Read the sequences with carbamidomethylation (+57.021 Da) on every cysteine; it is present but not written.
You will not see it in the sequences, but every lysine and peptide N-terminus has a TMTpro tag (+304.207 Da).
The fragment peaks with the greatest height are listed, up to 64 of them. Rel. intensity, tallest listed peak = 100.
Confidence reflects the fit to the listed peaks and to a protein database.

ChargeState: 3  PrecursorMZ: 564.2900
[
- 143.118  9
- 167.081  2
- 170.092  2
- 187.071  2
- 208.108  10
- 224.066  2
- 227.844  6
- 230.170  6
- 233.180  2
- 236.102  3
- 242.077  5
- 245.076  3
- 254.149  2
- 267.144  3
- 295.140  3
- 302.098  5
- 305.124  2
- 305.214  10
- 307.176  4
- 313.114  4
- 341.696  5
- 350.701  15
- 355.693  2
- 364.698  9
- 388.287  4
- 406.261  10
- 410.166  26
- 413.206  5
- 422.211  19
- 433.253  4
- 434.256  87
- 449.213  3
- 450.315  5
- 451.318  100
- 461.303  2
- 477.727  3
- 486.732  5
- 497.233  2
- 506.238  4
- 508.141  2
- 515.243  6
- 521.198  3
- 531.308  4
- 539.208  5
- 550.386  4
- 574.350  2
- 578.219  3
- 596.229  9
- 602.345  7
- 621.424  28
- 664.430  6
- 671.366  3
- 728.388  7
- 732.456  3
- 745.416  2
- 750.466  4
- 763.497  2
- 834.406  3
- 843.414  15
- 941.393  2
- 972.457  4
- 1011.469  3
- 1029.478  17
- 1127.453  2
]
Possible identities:
#1 EPAS(ph)GDEGIK (almost certain, 99%)
Mods: phosphorylation on S4
Formula: C57[13C]14H118N13[15N]4O27P
Precursor error: +0.6 ppm
Intensity explained: 60%
Bond coverage: 8 of 9
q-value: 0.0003
Residues the ladder does not order: S4-G5
Ion assignments: y1+ at 451.318, b1+ at 434.256, y3+ at 621.424, b8-H3PO4+ at 1029.478, b6-H3PO4+ at 843.414, intact tag at 305.214, a1+ at 406.261, b5-H3PO4+ at 728.388, b3+ at 602.345, internal GDE at 302.098, y5++ at 433.253, b7-H3PO4+ at 972.457, b2+ at 531.308, y4+ at 750.466, internal DE at 245.076, b4-H3PO4+ at 671.366, y4-H2O+ at 732.456, b8+ at 1127.453, a3+ at 574.350, b6+ at 941.393, internal EG at 187.071, internal PAS(ph)GD at 508.141

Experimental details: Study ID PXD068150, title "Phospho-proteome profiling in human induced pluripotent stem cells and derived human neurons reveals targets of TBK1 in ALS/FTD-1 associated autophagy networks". Species of origin: Homo sapiens. Conditions of this sample: method: TMTpro 18-plex, Orbitrap HCD MS2. Digestion: trypsin. MS2 fragmentation method: HCD.